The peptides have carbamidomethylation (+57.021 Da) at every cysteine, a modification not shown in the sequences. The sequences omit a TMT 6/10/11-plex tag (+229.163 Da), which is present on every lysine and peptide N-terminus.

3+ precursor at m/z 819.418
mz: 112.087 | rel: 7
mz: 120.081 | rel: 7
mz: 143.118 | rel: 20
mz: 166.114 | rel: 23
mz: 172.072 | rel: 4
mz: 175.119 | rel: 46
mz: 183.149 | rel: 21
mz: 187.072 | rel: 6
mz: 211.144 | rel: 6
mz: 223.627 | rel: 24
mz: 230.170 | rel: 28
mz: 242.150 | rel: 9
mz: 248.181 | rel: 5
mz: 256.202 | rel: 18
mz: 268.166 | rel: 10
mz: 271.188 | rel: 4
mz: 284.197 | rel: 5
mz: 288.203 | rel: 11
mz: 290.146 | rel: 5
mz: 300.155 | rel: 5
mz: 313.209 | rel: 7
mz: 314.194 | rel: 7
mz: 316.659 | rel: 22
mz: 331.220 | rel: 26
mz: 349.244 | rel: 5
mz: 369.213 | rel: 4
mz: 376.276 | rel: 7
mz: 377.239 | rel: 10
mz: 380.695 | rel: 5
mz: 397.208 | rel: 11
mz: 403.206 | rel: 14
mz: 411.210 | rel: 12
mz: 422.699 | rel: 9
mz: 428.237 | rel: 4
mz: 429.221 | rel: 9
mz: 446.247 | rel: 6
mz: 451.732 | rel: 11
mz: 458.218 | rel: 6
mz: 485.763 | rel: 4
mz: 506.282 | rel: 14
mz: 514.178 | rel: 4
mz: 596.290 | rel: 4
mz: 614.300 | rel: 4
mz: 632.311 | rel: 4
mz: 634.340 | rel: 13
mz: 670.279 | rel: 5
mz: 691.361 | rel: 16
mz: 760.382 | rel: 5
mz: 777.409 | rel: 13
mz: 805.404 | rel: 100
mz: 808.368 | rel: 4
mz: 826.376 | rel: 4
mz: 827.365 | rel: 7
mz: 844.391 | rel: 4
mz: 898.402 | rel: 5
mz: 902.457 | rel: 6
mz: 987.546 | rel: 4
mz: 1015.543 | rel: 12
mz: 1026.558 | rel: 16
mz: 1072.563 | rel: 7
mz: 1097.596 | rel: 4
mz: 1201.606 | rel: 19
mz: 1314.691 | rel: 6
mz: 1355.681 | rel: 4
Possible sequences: {"FEQGNPIGELQVAPDADDRR": "almost certain"}
PTMs: only the fixed ones; Explained intensity: 78%; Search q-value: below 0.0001; Precursor neutral mass: 2455.232 Da; Residues whose order the peaks leave open: Q11-V12, P14-D15, A16-D17
Peak labels:
- y1, 175.119
- y2, 331.220
- y2²⁺, 166.114
- y3, 446.247
- y3²⁺, 223.627
- y5, 632.311
- y5²⁺, 316.659
- y7, 844.391
- y7²⁺, 422.699
- y8²⁺, 458.218
- b1, 377.239
- b2, 506.282
- b3, 634.340
- b4, 691.361
- b5, 805.404
- b6, 902.457
- b7, 1015.543
- b8, 1072.563
- b9, 1201.606
- b10, 1314.691
- y2-H2O, 313.209
- y2-NH3, 314.194
- y3-H2O, 428.237
- y3-NH3, 429.221
- y5-H2O, 614.300
- y7-H2O, 826.376
- y7-NH3, 827.365
- y8-NH3, 898.402
- a1, 349.244
- a5, 777.409
- a7, 987.546
- int. GN, 172.072
- int. PI-CO, 183.149
- int. GE, 187.072
- int. PI, 211.144
- int. LQ, 242.150
- int. PIG, 268.166
- int. IGE, 300.155
- int. PIGE, 397.208
- int. PDADD, 514.178
- int. PDADDR, 670.279
- immonium R-NH3, 112.087
- immonium F, 120.081
- cleaved tag, 230.170

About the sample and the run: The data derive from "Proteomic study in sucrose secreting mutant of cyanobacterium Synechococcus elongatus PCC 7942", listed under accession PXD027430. Species sampled: Synechococcus elongatus PCC 7942 = FACHB-805. Proteomic analysis of a Synechococcus elongatus PCC 7942 strain engineered for inducible sucrose secretion, to see how sucrose export changes the proteome. Samples were TMT-labelled and pooled, so the single run holds several conditions mixed together. Sample conditions: strain: PCC 7942. The proteins underwent trypsin digestion. Analysis was carried out on Q Exactive HF.